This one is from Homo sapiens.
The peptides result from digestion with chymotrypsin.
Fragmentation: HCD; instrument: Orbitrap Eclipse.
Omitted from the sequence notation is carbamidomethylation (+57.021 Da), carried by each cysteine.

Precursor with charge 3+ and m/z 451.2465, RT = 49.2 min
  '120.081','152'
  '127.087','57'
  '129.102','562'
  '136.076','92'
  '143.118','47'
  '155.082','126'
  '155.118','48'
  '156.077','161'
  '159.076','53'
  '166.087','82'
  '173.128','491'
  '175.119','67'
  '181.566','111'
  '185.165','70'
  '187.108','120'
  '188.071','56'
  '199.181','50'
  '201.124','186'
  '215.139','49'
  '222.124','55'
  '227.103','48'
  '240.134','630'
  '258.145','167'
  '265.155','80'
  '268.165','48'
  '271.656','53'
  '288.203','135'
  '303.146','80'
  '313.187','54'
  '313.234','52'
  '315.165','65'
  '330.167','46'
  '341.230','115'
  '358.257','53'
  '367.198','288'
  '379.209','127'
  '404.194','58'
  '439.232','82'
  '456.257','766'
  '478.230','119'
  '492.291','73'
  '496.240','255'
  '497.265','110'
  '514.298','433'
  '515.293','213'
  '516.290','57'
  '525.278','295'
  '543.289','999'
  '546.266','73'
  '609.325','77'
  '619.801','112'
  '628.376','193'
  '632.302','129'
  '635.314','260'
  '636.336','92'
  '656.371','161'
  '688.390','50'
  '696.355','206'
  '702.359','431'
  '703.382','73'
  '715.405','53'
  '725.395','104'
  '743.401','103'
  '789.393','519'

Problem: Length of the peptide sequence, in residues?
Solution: Residue count: 12.

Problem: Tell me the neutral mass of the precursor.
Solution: With 1.00728 as the proton mass, (m/z − 1.00728) × 3 = 1350.718 Da.

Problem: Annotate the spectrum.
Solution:
367.198: y3
496.240: y4
609.325: y5
696.355: y6
341.230: b3
456.257: b4
543.289: b5
656.371: b6
743.401: b7
478.230: y4-H2O
439.232: b4-NH3
525.278: b5-H2O
725.395: b7-H2O
313.234: a3
515.293: a5
628.376: a6
715.405: a7
315.165: internal EKG
330.167: internal SIE
136.076: immonium Y

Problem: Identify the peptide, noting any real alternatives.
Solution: RAIDSLSIEKGY (confidence 99%)

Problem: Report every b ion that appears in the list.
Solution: b3, b4, b5, b6 and b7.

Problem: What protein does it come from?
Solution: Sarcosine dehydrogenase, mitochondrial (SARDH, Q9UL12), residues 766 to 777.